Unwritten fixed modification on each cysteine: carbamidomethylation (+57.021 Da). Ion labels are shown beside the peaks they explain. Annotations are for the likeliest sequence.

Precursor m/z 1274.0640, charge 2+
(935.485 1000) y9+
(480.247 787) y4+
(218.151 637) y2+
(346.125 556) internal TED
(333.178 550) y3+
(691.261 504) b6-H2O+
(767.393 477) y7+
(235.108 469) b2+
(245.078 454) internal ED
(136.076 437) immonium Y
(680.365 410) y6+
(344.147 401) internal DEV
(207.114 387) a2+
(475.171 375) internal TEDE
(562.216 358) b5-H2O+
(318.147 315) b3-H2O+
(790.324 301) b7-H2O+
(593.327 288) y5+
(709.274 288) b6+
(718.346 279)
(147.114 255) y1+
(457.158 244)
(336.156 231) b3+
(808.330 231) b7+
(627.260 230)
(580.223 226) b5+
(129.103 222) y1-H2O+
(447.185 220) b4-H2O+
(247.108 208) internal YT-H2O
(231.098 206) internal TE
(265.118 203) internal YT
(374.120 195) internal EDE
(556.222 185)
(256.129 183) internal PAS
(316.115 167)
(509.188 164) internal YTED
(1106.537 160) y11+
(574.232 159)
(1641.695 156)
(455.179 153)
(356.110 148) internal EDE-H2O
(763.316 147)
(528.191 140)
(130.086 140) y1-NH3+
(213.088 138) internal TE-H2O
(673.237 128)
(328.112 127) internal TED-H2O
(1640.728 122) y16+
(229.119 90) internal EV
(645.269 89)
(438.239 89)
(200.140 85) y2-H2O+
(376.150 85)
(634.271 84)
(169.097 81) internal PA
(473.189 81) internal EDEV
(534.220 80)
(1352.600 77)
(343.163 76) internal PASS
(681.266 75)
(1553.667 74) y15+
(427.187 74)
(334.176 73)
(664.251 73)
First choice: AYTEDEVVSSDMNGNPASSIFDAK - firm
PTMs: none
Monoisotopic mass: 2546.1119 Da
Precursor error: +0.6 ppm
Matched intensity: 82%
Bonds covered: 16 of 23
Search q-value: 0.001
Source protein: Glyceraldehyde-3-phosphate dehydrogenase (gpd-1, P54118)
Location: 274-297
Species: Neurospora crassa
Precursor neutral mass: 2546.113 Da
Cleavage: one end was not made by the enzyme

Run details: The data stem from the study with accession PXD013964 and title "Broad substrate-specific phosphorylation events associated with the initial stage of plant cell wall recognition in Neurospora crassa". Source species: Neurospora crassa. Sample details: strain: FGSC 2489; genotype: wild type; medium: Vogel's salts, pre-grown on 2% sucrose; treatment: D-xylose; dose: 2 mM; time: 2 minute. Protease: trypsin. The mass spectrometer was Q Exactive.